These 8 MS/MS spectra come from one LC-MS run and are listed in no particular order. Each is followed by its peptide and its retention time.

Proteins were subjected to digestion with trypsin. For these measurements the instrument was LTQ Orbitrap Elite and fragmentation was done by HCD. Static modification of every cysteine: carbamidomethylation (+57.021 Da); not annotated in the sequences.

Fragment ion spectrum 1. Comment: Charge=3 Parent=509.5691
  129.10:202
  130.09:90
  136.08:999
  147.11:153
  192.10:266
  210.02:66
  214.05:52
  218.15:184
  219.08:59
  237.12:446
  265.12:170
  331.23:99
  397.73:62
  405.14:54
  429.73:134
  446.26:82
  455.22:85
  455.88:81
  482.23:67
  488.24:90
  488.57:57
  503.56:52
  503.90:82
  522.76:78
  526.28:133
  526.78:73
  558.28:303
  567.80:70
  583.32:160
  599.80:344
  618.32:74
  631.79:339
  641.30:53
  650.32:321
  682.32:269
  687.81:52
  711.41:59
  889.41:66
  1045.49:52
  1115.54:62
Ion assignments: y1-H2O (129.10); y1-NH3 (130.09); imm(Y) (136.08); y1 (147.11); y2 (218.15); int. M(ox)A (219.08); a2 (237.12); b2 (265.12); y3 (331.23); y7-CH4SO++ (397.73); int. M(ox)AAD (405.14); y7++ (429.73); y4 (446.26); y12+++ (455.22); prec-H2O+++ (503.56); prec-NH3+++ (503.90); y9++ (522.76); y10-CH4SO++ (526.28); y10++ (558.28); y5 (583.32); y11-CH4SO++ (599.80); y11++ (631.79); y12-CH4SO++ (650.32); y12++ (682.32); y6 (711.41); y10 (1115.54)
Top hit: YTM(ox)AADM(ox)KHDIAK [secure]
Retention time: 16.0 min

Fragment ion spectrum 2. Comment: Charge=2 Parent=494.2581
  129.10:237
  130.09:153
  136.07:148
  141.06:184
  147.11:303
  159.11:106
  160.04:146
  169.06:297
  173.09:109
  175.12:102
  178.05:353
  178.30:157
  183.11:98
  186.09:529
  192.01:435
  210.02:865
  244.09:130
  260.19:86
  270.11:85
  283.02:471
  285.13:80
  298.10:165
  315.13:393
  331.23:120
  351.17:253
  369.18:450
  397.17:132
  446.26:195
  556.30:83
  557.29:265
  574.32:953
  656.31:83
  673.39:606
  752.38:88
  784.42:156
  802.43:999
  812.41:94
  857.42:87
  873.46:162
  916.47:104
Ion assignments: y1-H2O (129.10); y1-NH3 (130.09); y1 (147.11); b2-NH3 (169.06); b2 (186.09); int. NE (244.09); y2 (260.19); b3-NH3 (298.10); b3 (315.13); y3 (331.23); b4-NH3 (397.17); y4 (446.26); y5-H2O (556.30); y5-NH3 (557.29); y5 (574.32); y6 (673.39); y7-H2O (784.42); y7 (802.43); y8 (916.47)
Top hit: ANEVQDAIK [secure]
Retention time: 23.4 min

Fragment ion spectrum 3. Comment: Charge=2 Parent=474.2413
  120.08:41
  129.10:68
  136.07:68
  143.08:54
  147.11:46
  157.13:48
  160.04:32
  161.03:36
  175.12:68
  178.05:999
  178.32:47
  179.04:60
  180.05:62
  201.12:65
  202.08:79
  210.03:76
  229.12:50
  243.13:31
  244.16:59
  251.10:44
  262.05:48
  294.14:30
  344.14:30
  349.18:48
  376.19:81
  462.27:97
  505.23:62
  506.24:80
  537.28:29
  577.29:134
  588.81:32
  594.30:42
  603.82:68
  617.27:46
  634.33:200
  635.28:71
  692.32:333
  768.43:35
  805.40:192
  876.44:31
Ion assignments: b2 (143.08); y1 (175.12); int. LDD (344.14); y3 (349.18); y4 (462.27); y5 (577.29); y6 (692.32); y7 (805.40); y8 (876.44)
Top hit: AALDDLSSR [secure]
Retention time: 26.8 min

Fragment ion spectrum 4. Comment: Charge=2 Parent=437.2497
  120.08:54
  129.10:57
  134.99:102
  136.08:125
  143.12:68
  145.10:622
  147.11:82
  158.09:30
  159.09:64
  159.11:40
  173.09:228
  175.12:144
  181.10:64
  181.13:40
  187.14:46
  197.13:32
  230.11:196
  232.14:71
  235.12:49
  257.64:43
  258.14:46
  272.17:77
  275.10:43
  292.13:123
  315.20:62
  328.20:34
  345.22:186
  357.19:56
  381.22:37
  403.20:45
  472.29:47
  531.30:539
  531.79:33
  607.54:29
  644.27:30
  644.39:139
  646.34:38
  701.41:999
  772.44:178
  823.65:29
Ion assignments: a2 (145.10); y1-NH3 (158.09); imm(W) (159.09); b2 (173.09); y1 (175.12); b3 (230.11); y2 (232.14); y4-NH3++ (257.64); y3-NH3 (328.20); y3 (345.22); int. GLW (357.19); y4 (531.30); y5 (644.39); y6 (701.41); y7 (772.44)
Top hit: TAGLWIGR [secure]
Retention time: 35.4 min

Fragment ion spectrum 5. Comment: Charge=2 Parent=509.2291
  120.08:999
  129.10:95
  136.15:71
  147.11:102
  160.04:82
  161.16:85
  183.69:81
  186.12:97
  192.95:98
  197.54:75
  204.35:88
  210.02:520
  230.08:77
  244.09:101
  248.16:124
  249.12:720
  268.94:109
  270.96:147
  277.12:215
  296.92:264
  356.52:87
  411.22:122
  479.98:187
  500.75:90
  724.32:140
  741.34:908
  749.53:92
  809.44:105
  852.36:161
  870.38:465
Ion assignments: imm(F) (120.08); y1-H2O (129.10); y1 (147.11); int. ND (230.08); int. EN (244.09); y2 (248.16); a2 (249.12); b2 (277.12); y3 (411.22); y6-NH3 (724.32); y6 (741.34); y7-H2O (852.36); y7 (870.38)
Top hit: FENDTYTK [secure]
Retention time: 19.4 min

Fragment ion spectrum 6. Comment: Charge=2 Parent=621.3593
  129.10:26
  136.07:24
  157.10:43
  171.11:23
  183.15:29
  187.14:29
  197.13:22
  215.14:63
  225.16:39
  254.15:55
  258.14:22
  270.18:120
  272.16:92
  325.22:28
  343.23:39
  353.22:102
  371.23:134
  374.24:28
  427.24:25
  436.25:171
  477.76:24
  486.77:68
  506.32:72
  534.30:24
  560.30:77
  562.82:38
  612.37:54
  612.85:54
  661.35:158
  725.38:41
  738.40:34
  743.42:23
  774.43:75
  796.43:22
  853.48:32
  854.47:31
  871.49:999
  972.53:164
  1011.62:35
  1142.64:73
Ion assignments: a2 (129.10); b2 (157.10); int. GL (171.11); int. LT-CO (187.14); int. LT-H2O (197.13); int. LT (215.14); int. GLT-H2O (254.15); b3 (270.18); int. GLT (272.16); a4 (343.23); b4-H2O (353.22); b4 (371.23); y3 (374.24); y8-H2O++ (427.24); y8++ (436.25); y9-H2O++ (477.76); y9++ (486.77); y10-H2O++ (534.30); y5 (560.30); y11-H2O++ (562.82); y6 (661.35); y7 (774.43); y8-H2O (853.48); y8-NH3 (854.47); y8 (871.49); y9 (972.53); y11 (1142.64)
Top hit: VGLTPLTGENLK [secure]
Retention time: 36.9 min

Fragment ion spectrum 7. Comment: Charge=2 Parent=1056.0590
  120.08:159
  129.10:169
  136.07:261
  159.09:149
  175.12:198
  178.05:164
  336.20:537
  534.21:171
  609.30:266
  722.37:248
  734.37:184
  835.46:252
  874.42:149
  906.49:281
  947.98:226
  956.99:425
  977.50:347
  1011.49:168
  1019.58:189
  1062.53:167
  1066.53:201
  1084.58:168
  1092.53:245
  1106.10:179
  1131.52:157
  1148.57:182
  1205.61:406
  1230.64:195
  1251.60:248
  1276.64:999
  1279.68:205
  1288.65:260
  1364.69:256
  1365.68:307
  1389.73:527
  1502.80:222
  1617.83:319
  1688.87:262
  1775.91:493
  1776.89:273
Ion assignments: imm(F) (120.08); y1 (175.12); b3 (336.20); b6 (609.30); b7 (722.37); b8 (835.46); b9 (906.49); y18-H2O++ (947.98); y18++ (956.99); y9 (977.50); b10 (1019.58); y10 (1092.53); y11 (1205.61); y12 (1276.64); y13 (1389.73); y14 (1502.80); y15 (1617.83); y16 (1688.87); y17 (1775.91)
Top hit: VVHSADLIALDAVEEGGIFR [secure]
Retention time: 49.8 min

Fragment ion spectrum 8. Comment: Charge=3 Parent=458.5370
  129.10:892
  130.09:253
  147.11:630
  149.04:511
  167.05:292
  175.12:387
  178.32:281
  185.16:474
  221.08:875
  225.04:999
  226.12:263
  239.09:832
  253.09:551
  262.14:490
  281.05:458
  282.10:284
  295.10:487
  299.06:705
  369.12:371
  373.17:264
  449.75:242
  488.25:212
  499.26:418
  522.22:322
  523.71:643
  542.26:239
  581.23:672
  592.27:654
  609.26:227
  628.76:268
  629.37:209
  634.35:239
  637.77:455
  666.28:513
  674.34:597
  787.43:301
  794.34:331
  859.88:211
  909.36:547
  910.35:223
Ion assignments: y1-H2O (129.10); y1-NH3 (130.09); y1 (147.11); a2 (185.16); y2 (262.14); y3-H2O (373.17); y4 (522.22); y10++ (523.71); y11++ (581.23); y5 (609.26); y12-H2O++ (628.76); y12++ (637.77); y6 (666.28); y8 (794.34); y9 (909.36)
Top hit: VIDHDGAGSMEDK [secure]
Retention time: 17.3 min